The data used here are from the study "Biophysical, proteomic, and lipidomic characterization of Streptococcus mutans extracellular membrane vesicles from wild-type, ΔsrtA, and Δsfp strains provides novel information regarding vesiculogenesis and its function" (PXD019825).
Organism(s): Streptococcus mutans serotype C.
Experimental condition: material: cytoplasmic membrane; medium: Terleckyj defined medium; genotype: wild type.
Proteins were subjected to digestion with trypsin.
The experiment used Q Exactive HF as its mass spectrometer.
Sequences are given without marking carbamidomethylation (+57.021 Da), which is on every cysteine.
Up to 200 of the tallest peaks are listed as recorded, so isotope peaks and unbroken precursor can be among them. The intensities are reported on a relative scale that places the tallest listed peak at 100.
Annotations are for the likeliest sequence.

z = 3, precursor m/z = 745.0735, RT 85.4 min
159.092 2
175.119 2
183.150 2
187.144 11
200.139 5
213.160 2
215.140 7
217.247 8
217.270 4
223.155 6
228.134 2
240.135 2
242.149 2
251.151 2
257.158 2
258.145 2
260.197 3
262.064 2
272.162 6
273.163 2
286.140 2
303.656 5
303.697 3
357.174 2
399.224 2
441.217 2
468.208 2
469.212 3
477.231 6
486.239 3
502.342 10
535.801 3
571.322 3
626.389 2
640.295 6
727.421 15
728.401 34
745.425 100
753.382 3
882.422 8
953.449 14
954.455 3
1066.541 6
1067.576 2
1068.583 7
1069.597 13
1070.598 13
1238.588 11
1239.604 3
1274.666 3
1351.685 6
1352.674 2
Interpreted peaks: 477.23 is y4 | 640.30 is y5 +Y | 753.38 is y6 +I | 882.42 is y7 +E | 953.45 is y8 +A | 1066.54 is y9 +L | 1351.69 is y12 +GDL | 257.16 is b5++ | 626.39 is b6 +I | 258.15 is y2-H2O | 286.14 is GDL internal | 399.22 is GDLI internal | 954.46 is y8 isotope
Best candidate: KVGDLIQKGDLLAEIYSNEK, probability 90%
PTMs: none | Chemical formula: C99H165N25O33 | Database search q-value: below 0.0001